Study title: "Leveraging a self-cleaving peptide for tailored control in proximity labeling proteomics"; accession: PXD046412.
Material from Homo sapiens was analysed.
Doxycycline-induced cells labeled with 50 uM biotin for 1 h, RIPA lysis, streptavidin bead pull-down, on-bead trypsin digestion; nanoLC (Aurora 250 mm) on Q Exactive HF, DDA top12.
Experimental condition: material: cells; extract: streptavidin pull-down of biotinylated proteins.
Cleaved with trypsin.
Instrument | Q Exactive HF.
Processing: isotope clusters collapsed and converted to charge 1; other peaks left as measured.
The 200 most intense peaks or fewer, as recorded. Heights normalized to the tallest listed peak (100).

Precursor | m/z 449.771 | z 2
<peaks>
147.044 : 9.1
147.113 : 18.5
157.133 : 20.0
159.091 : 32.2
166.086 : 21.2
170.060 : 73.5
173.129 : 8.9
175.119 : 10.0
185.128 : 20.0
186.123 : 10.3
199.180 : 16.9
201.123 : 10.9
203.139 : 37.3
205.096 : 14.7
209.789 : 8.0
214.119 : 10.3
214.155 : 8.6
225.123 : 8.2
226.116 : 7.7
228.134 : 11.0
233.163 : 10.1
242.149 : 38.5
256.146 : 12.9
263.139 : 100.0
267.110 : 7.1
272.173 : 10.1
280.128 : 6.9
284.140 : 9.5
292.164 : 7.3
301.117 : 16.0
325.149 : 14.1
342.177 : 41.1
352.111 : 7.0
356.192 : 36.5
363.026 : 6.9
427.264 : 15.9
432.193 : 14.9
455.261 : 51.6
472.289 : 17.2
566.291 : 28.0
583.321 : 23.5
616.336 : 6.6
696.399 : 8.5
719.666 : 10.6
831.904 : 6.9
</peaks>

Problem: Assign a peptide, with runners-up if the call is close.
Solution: LQNVQIAL (confidence 0.98)

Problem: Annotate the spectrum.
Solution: 185.128 = y2-H2O | 203.139 = y2 | 214.155 = a2 | 225.123 = b2-NH3 | 242.149 = b2 | 342.177 = internal QNV | 356.192 = b3 | 427.264 = a4 | 455.261 = b4 | 566.291 = b5-NH3 | 583.321 = b5 | 696.399 = b6

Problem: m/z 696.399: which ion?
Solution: mz=696.399; ion=b6; description=the first 6 residues (LQNVQI), charge 1+

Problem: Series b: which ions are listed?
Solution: b2, b3, b4, b5 and b6.